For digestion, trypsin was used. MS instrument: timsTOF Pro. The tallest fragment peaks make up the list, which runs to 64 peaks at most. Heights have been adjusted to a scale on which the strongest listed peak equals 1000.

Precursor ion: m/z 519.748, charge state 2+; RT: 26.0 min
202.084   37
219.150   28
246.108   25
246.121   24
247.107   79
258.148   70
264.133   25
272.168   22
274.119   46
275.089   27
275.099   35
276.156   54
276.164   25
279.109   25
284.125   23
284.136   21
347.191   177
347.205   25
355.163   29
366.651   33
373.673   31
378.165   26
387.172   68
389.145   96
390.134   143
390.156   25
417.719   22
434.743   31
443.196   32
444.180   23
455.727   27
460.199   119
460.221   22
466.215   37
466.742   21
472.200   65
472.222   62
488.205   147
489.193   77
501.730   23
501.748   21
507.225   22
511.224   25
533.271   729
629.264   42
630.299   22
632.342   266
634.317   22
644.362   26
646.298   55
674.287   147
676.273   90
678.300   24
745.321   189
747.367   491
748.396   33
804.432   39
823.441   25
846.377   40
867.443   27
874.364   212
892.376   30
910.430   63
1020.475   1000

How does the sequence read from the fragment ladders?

At charge 2+, a precursor m/z of 519.748 gives a neutral mass of 1037.481 Da.

y series, reading in from the C-terminus, initial value water plus a proton (19.018):
y2 276.156: +257.138 = a gap that fits E + K, or R + T (order open)
y3 347.191: +71.035 = A
y4 533.271: +186.080 = W
y5 632.342: +99.071 = V
y6 747.367: +115.025 = D
y7 910.430: +163.063 = Y
Whole peptide (MH+) minus the last y ion: 128.06 = Q

Partial sequence: QYDVWA[257.138].

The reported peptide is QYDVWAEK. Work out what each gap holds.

Gap 257.138 -> EK (257.138)
The whole peptide comes to 1037.482 Da, against 1037.481 measured.

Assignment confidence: very strong, 99%
Identified fragments:
  258.148 y2-18
  264.133 a2
  274.119 b2-18
  275.099 b2-17
  276.156 y2
  347.191 y3
  378.165 int YDV
  389.145 b3-18
  390.134 b3-17
  472.222 int DVWA
  489.193 b4-17
  533.271 y4
  632.342 y5
  674.287 b5-18
  745.321 b6-18
  747.367 y6
  874.364 b7-18
  892.376 b7
  910.430 y7